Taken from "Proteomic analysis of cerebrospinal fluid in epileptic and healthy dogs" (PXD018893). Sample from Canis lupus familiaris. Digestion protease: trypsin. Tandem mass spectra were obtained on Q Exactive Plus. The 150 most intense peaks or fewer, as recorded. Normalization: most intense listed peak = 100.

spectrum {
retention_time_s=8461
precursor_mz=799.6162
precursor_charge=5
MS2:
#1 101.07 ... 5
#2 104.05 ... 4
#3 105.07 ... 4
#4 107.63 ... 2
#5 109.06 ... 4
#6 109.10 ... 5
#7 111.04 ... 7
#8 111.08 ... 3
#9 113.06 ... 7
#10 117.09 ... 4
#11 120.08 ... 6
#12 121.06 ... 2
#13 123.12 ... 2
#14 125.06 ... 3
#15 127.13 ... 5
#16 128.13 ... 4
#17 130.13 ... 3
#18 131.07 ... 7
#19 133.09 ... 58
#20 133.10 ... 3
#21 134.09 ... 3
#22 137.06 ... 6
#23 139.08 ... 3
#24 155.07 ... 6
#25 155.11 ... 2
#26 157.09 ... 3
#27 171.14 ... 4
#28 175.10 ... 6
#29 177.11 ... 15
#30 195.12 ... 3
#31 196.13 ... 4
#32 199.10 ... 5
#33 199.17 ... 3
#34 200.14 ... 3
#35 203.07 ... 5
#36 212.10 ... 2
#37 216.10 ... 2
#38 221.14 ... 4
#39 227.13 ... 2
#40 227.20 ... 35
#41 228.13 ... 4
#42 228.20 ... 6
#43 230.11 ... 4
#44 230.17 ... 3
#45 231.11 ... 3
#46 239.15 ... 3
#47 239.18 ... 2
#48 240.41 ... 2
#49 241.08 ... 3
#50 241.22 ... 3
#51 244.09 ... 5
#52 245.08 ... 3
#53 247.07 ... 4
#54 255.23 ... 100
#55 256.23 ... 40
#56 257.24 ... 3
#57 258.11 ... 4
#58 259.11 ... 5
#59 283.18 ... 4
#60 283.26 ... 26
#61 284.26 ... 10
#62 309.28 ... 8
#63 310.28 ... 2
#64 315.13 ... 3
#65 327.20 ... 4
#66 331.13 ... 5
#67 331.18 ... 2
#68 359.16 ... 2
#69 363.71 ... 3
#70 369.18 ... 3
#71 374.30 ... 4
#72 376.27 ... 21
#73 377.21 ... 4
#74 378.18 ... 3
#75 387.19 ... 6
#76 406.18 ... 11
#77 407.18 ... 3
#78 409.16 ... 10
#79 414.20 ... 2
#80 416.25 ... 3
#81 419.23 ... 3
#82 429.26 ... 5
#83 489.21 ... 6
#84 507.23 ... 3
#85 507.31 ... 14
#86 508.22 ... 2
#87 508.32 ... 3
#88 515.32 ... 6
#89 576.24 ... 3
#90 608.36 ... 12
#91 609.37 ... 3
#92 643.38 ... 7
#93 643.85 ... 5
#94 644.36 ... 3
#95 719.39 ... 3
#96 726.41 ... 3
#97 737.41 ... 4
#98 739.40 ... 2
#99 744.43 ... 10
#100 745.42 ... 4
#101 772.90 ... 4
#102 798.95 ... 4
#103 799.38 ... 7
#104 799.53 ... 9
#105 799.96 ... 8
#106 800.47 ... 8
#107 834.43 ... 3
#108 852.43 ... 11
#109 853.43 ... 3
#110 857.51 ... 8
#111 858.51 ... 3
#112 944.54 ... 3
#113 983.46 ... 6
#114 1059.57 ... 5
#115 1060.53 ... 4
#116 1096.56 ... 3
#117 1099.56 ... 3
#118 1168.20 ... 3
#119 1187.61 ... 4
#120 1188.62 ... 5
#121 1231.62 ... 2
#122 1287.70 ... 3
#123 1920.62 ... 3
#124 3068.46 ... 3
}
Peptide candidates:
1. (tmt)-WVQTLSDQVQEGVLNTQVTQELTALMDETMK(tmt)	0.99
Monoisotopic mass: 3993.0481 Da
Precursor mass error: -0.9 ppm
Matched intensity: 22%
Precursor neutral mass: 3993.045 Da
What each peak is: 101.07 (Imm-Q), 104.05 (Imm-M), 127.13 (reporter ion), 128.13 (reporter ion), 130.13 (reporter ion), 230.17 (intact tag), 315.13 (internal QEG), 327.20 (internal VLN), 359.16 (internal TQE), 376.27 (y1+), 416.25 (b1+), 507.31 (y2+), 508.32 (y2+ isotope), 515.32 (b2+), 608.36 (y3+), 609.37 (y3+ isotope), 643.38 (b3+), 719.39 (y4-H2O+), 726.41 (b4-H2O+), 737.41 (y4+), 744.43 (b4+), 745.42 (b4+ isotope), 834.43 (y5-H2O+), 852.43 (y5+), 853.43 (y5+ isotope), 857.51 (b5+), 858.51 (b5+ isotope), 944.54 (b6+), 1059.57 (b7+), 1096.56 (y7+), 1187.61 (b8+), 1188.62 (y19-H2O++)